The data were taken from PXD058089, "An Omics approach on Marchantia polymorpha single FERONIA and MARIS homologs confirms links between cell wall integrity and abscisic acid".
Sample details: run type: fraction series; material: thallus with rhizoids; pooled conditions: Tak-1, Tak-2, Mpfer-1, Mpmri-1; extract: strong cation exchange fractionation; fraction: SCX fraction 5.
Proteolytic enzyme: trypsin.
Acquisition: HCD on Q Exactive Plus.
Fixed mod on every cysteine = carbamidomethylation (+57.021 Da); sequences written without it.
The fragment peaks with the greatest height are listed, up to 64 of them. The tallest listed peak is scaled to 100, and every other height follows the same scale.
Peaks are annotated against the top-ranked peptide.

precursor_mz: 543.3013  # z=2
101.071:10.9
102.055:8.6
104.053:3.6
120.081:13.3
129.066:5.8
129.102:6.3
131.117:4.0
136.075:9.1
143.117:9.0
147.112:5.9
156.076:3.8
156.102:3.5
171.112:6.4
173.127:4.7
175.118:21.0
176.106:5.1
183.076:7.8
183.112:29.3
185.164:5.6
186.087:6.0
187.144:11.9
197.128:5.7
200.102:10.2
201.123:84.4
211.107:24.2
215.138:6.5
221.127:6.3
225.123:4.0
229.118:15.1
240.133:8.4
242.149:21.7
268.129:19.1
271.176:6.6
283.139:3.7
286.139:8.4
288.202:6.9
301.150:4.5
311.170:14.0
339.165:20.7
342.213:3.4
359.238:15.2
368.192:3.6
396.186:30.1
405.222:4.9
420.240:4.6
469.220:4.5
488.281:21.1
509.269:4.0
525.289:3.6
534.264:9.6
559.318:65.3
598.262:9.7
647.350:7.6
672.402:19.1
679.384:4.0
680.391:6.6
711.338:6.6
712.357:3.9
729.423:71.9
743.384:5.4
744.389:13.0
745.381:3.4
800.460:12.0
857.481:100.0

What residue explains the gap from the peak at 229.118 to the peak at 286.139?
Observed difference: 57.021. Matching residue: glycine (G). Residue mass: 57.021.

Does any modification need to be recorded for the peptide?
No, there is none to report.

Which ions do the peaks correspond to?
175.118 -> y1 +R | 288.202 -> y2 +I | 359.238 -> y3 +A | 488.281 -> y4 +E | 559.318 -> y5 +A | 672.402 -> y6 +L | 729.423 -> y7 +G | 800.460 -> y8 +A | 857.481 -> y9 +G | 229.118 -> b2 +EV | 286.139 -> b3 +G | 271.176 -> y2-NH3 | 342.213 -> y3-NH3 | 420.240 -> y9-H2O++ | 211.107 -> b2-H2O | 268.129 -> b3-H2O | 339.165 -> b4-H2O | 396.186 -> b5-H2O | 509.269 -> b6-H2O | 102.055 -> a1 | 201.123 -> a2 | 101.071 -> internal-GA-CO | 129.066 -> internal-GA | 143.117 -> internal-GL-CO | 171.112 -> internal-GL | 186.087 -> internal-GAG | 242.149 -> internal-AGL

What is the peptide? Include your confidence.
{"EVGAGLAEAIR": "almost certain"}

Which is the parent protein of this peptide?
NADP-dependent oxidoreductase domain-containing protein (AXG93_369s1180, A0A176VSL3), residues 54 to 64.

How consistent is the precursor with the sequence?
Expected m/z 543.3011; deviation +0.3 ppm.

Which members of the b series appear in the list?
b2 and b3.

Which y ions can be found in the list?
y1, y2, y3, y4, y5, y6, y7, y8 and y9.